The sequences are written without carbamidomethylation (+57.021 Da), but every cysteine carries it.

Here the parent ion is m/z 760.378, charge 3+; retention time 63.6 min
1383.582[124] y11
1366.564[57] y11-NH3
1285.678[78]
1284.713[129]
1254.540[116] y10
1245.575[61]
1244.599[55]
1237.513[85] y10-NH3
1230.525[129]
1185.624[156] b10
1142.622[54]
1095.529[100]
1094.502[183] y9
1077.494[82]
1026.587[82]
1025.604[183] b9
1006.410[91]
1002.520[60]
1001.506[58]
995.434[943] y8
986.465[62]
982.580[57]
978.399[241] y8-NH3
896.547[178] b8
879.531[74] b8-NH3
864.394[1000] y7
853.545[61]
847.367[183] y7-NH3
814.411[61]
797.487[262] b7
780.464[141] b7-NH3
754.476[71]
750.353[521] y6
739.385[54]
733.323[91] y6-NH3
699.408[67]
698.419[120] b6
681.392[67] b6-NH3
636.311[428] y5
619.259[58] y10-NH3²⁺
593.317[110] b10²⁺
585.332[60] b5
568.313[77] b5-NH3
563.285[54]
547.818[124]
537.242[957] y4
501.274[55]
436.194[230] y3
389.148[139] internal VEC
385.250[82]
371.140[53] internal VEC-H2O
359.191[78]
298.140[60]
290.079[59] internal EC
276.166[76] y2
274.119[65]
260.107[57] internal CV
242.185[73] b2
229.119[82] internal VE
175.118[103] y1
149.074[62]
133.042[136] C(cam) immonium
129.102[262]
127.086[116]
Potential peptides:
* LKDGK(carb)LVVECVMNNVTCTR (85%)
* anything else (15%)
PTMs: carbamylation on K5 | Chemical formula: C93H163N29O31S3 | Bonds covered: 15 of 18 | From protein: Fatty acid-binding protein 5 (FABP5, Q01469) | Organism: Homo sapiens

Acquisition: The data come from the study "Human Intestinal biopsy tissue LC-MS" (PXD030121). organism=Homo sapiens. Recorded for this sample: material: colon biopsy tissue; clinical group: severe ulcerative colitis; treatment: none (no infliximab history). Digestion enzyme: trypsin. Instrument: Orbitrap Exploris 480 (fragmentation by HCD).